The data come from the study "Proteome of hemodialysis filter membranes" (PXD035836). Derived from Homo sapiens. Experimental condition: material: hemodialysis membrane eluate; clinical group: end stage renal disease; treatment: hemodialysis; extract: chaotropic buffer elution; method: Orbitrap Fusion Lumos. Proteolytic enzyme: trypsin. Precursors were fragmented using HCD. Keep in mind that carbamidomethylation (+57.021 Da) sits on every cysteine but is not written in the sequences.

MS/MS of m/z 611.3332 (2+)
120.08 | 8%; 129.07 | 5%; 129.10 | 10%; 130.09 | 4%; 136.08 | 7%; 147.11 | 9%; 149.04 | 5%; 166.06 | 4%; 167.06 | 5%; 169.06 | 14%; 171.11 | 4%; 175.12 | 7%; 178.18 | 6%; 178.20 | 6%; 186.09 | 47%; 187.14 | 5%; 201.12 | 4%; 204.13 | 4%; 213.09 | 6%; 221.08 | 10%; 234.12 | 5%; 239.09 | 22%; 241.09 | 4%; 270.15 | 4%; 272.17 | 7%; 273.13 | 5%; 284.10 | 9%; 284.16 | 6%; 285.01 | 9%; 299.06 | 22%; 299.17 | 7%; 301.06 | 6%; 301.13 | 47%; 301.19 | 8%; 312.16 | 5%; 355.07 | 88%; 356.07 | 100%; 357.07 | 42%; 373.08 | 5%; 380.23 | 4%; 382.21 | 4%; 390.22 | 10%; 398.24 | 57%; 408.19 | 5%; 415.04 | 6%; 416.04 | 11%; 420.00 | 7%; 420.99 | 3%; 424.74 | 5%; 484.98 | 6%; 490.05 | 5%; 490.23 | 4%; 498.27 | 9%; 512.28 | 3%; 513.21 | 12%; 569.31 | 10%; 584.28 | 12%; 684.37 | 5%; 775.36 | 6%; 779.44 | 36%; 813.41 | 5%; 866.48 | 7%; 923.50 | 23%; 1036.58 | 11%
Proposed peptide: GQLGSPLGNPPGK [99%]
Molecular formula: C53H88N16O17
Matched intensity: 33%
Protein match: Complement C1r subcomponent (C1R, P00736)
Residues: 90-102
Taxon: Homo sapiens
Peptide ends: one end was not made by the enzyme
Order not shown by the fragments: G1-Q2, P6-L7
Fragment ions:
mz,ion
398.24,y4+
186.09,b2+
779.44,y8+
923.50,y10+
169.06,b2-NH3+
1036.58,y11+
569.31,y6+
390.22,y8++
129.10,y1-H2O+
147.11,y1+
301.19,y3+
299.17,b3+
866.48,y9+
284.16,y3-NH3+
424.74,y9-H2O++
204.13,y2+
382.21,PLGN internal
130.09,y1-NH3+
380.23,y4-H2O+
512.28,y5+